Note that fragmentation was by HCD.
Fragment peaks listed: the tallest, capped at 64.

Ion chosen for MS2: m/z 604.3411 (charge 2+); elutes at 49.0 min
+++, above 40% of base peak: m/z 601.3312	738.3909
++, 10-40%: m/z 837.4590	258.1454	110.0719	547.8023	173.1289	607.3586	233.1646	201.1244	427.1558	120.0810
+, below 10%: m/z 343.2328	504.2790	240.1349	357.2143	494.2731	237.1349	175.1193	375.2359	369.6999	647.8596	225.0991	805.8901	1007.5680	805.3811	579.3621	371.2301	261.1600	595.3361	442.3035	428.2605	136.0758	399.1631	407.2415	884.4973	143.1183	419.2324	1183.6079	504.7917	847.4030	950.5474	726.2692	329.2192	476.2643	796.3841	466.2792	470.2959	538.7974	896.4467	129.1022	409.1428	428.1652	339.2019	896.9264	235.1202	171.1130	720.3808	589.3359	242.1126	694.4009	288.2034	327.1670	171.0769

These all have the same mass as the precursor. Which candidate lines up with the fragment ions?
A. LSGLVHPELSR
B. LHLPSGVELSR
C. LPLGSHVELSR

Choice A (LSGLVHPELSR).

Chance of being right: 90%
Fragment assignments:
m/z 175.1193: y1+
m/z 375.2359: y3+
m/z 504.2790: y4+
m/z 601.3312: y5+
m/z 738.3909: y6+
m/z 369.6999: y6++
m/z 837.4590: y7+
m/z 419.2324: y7++
m/z 950.5474: y8+
m/z 1007.5680: y9+
m/z 547.8023: y10++
m/z 201.1244: b2+
m/z 258.1454: b3+
m/z 371.2301: b4+
m/z 470.2959: b5+
m/z 607.3586: b6+
m/z 720.3808: y6-H2O+
m/z 538.7974: y10-H2O++
m/z 240.1349: b3-H2O+
m/z 173.1289: a2+
m/z 343.2328: a4+
m/z 442.3035: a5+
m/z 579.3621: a6+
m/z 595.3361: precursor-H2O++
m/z 143.1183: internal GL-CO
m/z 171.1130: internal GL
m/z 235.1202: internal HP
m/z 237.1349: internal VH
m/z 357.2143: internal SGLV
m/z 407.2415: internal GLVH
m/z 110.0719: imm H